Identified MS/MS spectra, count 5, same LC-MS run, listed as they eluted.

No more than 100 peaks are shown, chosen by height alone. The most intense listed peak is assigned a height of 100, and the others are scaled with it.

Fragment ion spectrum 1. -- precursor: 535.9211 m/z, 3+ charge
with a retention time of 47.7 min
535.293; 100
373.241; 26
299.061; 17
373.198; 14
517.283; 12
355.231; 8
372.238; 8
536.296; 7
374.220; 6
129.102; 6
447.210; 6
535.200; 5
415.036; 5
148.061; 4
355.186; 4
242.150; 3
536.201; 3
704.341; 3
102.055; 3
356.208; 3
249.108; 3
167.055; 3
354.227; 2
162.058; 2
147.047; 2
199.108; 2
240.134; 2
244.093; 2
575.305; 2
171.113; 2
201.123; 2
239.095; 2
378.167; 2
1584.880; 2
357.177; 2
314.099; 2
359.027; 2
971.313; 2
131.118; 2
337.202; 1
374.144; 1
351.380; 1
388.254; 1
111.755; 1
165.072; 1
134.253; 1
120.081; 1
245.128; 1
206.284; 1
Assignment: LQDSEESIEKPTTE
How sure: 0.90
Peaks accounted for: 447.210 y4; 148.061 y1; 242.150 b2; 704.341 y6; 102.055 immonium E; 249.108 y2; 575.305 y5; 357.177 b3

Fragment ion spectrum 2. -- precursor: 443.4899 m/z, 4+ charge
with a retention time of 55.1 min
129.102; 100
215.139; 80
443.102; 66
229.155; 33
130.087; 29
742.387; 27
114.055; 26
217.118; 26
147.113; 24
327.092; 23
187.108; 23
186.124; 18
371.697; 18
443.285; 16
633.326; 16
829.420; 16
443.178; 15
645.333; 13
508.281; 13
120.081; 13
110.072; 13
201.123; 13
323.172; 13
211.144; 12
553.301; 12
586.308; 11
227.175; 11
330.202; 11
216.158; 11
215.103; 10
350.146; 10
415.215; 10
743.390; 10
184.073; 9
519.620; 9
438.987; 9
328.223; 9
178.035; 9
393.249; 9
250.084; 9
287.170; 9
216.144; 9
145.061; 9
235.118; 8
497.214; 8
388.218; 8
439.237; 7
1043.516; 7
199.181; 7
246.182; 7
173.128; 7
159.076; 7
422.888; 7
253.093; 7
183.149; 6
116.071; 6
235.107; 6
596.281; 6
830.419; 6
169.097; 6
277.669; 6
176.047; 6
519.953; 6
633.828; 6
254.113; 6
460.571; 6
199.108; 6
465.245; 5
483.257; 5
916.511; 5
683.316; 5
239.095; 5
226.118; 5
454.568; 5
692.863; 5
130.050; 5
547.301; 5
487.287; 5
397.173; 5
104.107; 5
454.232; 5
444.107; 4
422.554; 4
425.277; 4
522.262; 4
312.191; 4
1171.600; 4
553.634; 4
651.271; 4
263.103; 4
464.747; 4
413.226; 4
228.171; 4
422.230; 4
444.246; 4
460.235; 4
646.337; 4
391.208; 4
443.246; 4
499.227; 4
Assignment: [Acetyl]-ATGKTVKDVSPHDFVK
How sure: 0.99
Peaks accounted for: 129.102 y1-H2O; 229.155 y2-NH3; 130.087 y1-NH3; 742.387 y6; 114.055 b1; 147.113 y1; 187.108 a2; 371.697 y6^2; 829.420 y7; 645.333 y5; 508.281 y4; 120.081 immonium F; 110.072 immonium H; 323.172 y5^2; 553.301 y15^3; 586.308 y10^2; 215.103 b2; 350.146 internal PHD; 415.215 y7^2; 743.390 y6 iso1; 519.620 y14^3; 438.987 precursor-H2O^4; 393.249 y3; 287.170 internal TGK; 497.214 internal PHDF; 388.218 internal TGKT; 439.237 precursor-NH3^4; 1043.516 y9; 246.182 y2; 596.281 internal PHDFV; 830.419 y7 iso1; 519.953 y14^3 iso1; 254.113 b3-H2O; 460.571 b13^3 iso1; 483.257 b5-H2O; 522.262 y9^2; 1171.600 y10; 553.634 y15^3 iso1; 464.747 y8^2; 413.226 b8-H2O^2; 228.171 y2-H2O; 422.230 b8^2; 444.246 internal TVKD; 460.235 b13^3; 646.337 y5 iso1; 391.208 y10^3; 499.227 internal HDFV

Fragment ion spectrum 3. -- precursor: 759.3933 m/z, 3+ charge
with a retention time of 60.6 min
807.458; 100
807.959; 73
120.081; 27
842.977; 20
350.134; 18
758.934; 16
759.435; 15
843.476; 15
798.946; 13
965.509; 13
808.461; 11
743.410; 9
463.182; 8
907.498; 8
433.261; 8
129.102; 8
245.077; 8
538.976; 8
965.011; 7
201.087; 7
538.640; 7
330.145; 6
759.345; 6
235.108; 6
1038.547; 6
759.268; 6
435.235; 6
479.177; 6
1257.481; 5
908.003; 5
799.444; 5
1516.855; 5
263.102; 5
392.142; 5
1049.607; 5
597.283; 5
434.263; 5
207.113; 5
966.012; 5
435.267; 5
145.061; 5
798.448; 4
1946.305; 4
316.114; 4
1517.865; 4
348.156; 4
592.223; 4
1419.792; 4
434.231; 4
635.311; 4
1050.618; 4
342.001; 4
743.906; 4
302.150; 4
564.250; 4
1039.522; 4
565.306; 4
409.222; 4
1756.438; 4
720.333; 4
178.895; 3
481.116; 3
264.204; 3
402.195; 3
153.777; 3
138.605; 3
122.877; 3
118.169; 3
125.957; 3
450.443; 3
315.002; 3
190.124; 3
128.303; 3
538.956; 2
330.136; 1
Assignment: [Acetyl]-ASFDEAPPGNAKAGEKIFRTK
How sure: 0.90
Peaks accounted for: 807.458 y15^2; 807.959 y15^2 iso1; 120.081 immonium F; 842.977 y16^2; 350.134 internal SFD; 843.476 y16^2 iso1; 798.946 y15-NH3^2; 965.509 y18^2 iso1; 808.461 y15^2 iso2; 463.182 b4; 907.498 y17^2; 129.102 y1-H2O; 245.077 internal DE; 965.011 y18^2; 201.087 b2; 330.145 b3-H2O; 235.108 internal SF; 1038.547 y19^2; 479.177 internal SFDE; 908.003 y17^2 iso1; 799.444 y15-NH3^2 iso1; 1516.855 y14; 263.102 internal FD; 392.142 internal FDE; 1049.607 y9; 207.113 internal SF-CO; 966.012 y18^2 iso2; 798.448 y15-H2O^2; 316.114 internal DEA; 1517.865 y14 iso1; 348.156 b3; 592.223 b5; 1419.792 y13; 1050.618 y9 iso1; 565.306 internal PPGNAK

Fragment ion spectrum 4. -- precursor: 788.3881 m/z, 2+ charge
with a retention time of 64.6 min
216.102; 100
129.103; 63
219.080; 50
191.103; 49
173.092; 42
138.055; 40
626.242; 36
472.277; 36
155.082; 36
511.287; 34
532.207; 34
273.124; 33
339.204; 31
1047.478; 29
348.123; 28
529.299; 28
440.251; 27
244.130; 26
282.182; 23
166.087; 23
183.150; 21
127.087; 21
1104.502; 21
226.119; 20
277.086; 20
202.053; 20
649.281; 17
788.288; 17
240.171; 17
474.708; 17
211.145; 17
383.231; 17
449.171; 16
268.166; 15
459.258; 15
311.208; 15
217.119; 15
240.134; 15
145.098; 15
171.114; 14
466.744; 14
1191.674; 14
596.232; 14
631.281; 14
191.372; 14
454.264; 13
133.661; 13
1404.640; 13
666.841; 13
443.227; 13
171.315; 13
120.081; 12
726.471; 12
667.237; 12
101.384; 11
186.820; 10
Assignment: AM[Oxidation]ETTVANNVGPLATA
How sure: 0.90
Peaks accounted for: 219.080 b2; 191.103 y2; 173.092 y2-H2O; 472.277 y5; 155.082 b2-CH4SO; 511.287 y6-H2O; 532.207 b5-H2O; 339.204 internal GPLA; 1047.478 b10; 348.123 b3; 529.299 y6; 244.130 y3-H2O; 282.182 internal PLA; 1104.502 b11; 649.281 b6; 383.231 internal PLAT; 449.171 b4; 268.166 internal GPL; 631.281 b6-H2O; 454.264 y5-H2O

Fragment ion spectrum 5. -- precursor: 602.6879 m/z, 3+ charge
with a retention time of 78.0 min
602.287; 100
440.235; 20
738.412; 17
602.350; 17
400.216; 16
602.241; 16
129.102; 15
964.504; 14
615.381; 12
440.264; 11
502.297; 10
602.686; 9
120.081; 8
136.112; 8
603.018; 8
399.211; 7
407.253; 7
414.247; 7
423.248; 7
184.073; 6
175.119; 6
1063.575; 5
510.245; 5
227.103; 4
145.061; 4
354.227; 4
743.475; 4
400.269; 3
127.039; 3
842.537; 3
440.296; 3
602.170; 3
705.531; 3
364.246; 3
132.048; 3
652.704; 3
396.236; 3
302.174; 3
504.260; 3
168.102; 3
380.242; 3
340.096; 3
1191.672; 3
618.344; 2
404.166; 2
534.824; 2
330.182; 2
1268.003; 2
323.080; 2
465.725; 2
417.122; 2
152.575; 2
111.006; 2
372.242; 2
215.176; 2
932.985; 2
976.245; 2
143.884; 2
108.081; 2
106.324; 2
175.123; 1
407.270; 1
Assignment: [Acetyl]-IIRSPEPEVKILVDR
How sure: 0.90
Peaks accounted for: 738.412 b6; 964.504 b8; 615.381 y5; 502.297 y4; 602.686 precursor^3; 603.018 precursor^3 iso1; 175.119 y1; 1063.575 b9; 743.475 y6; 842.537 y7; 1191.672 b10; 534.824 y9^2; 372.242 y6^2; 407.270 b3-H2O

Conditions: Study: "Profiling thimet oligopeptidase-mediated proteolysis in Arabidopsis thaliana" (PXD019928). Origin (species): Arabidopsis thaliana. Recorded for this sample: strain: Col-0; material: leaf (rosette); time: 6 weeks; extract: TCA/acetone extract, SCX peptide enrichment. Proteins were cut into peptides with trypsin. Recorded on Q Exactive HF-X.